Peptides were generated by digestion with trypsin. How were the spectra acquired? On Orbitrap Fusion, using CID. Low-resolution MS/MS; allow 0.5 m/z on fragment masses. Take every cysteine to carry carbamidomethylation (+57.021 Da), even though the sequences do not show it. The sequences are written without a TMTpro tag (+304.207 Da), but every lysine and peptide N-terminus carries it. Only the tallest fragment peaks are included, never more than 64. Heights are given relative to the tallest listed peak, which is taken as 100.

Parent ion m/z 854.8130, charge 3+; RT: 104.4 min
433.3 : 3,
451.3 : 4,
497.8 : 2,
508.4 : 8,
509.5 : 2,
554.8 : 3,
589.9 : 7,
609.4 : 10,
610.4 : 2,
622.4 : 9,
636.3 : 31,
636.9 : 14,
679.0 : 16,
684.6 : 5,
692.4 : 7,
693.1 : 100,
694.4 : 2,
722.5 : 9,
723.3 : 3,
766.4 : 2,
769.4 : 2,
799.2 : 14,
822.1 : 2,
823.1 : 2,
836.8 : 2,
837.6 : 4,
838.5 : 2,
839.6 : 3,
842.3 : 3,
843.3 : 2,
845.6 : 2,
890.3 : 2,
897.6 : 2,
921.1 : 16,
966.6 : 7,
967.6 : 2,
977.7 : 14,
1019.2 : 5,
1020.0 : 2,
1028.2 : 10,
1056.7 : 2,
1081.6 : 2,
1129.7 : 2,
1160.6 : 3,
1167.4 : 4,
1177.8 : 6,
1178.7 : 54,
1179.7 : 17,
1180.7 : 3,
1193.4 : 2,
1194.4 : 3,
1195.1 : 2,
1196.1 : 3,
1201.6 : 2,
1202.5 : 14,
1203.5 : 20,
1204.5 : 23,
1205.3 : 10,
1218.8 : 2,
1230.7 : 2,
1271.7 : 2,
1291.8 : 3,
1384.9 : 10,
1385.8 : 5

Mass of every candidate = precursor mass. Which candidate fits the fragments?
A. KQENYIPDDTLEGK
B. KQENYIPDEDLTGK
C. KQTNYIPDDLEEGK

Option B.

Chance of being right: 99%
Peak identities: 693.1 = b6^2 | 1178.7 = y8 | 636.3 = b5^2 | 1179.7 = y8 13C | 921.1 = b10^2 | 977.7 = b11^2 or b3-NH3 | 799.2 = b8^2 | 609.4 = y3 | 1028.2 = b12^2 | 1384.9 = b6 | 722.5 = y4 | 508.4 = y2 | 589.9 = y8^2 | 966.6 = y6 | 1385.8 = b6 13C | 1019.2 = b12-H2O^2 | 451.3 = y1 | 554.8 = b4^2 | 723.3 = y4 13C | 1291.8 = y9 | 967.6 = y6 13C | 1056.7 = b13^2 | 509.5 = y2 13C | 610.4 = y3 13C